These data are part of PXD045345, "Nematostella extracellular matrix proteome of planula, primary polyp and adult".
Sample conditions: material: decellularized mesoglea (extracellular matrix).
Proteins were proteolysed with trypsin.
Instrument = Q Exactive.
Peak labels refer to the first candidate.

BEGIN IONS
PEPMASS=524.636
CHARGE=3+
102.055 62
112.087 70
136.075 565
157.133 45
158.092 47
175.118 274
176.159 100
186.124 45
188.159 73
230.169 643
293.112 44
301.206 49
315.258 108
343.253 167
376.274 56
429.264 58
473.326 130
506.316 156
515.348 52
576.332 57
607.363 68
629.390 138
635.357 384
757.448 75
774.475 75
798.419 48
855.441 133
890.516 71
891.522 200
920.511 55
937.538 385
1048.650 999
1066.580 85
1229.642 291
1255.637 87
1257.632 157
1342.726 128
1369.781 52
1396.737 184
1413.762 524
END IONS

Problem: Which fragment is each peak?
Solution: 175.118 y1 +R; 774.475 y5; 937.538 y6 +Y; 1066.580 y7 +E; 1229.642 y8 +Y; 343.253 b1 +(tmt)-L; 506.316 b2 +Y; 635.357 b3 +E; 798.419 b4 +Y; 855.441 b5 +G; 158.092 y1-NH3; 515.348 y2-NH3; 629.390 y3-NH3; 757.448 y5-NH3; 920.511 y6-NH3; 315.258 a1; 607.363 a3; 293.112 int. YE; 102.055 immonium E; 112.087 immonium R-NH3; 136.075 immonium Y; 230.169 intact tag

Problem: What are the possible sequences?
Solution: {"(tmt)-LYEYGANK(tmt)R": "99%"}

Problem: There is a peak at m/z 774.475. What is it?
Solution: The ion observed at m/z 774.475 is y5. It represents the last 5 residues (GANKR), charge 1+.